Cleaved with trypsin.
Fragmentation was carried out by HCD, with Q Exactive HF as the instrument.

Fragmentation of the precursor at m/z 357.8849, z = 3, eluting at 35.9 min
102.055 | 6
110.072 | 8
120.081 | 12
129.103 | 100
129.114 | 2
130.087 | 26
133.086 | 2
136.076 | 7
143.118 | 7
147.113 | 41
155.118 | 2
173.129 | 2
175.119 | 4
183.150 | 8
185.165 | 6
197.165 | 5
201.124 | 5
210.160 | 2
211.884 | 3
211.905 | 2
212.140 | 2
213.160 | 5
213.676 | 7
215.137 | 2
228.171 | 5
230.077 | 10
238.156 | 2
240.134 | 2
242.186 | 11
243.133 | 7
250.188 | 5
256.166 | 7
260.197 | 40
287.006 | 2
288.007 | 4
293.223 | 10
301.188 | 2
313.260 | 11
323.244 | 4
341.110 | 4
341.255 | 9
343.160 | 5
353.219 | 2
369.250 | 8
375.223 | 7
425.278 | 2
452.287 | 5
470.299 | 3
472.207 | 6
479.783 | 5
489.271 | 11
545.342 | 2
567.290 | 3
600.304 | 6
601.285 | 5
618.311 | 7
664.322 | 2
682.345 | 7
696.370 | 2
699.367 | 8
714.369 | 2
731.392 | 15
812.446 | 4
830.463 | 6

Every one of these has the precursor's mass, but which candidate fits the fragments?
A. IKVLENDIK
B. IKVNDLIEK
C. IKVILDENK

A fits best. Count the b and y ions that match: 11 for A, 6 for B and 7 for C.

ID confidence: 0.99
Fragment matches: 147.113 is y1, 260.197 is y2, 375.223 is y3, 489.271 is y4, 618.311 is y5, 731.392 is y6, 830.463 is y7, 479.783 is y8++, 242.186 is b2, 341.255 is b3, 812.446 is b7, 129.103 is y1-H2O, 130.087 is y1-NH3, 600.304 is y5-H2O, 601.285 is y5-NH3, 714.369 is y6-NH3, 323.244 is b3-H2O, 313.260 is a3, 343.160 is NDI internal, 470.299 is KVLE internal, 472.207 is LEND internal, 102.055 is Imm-E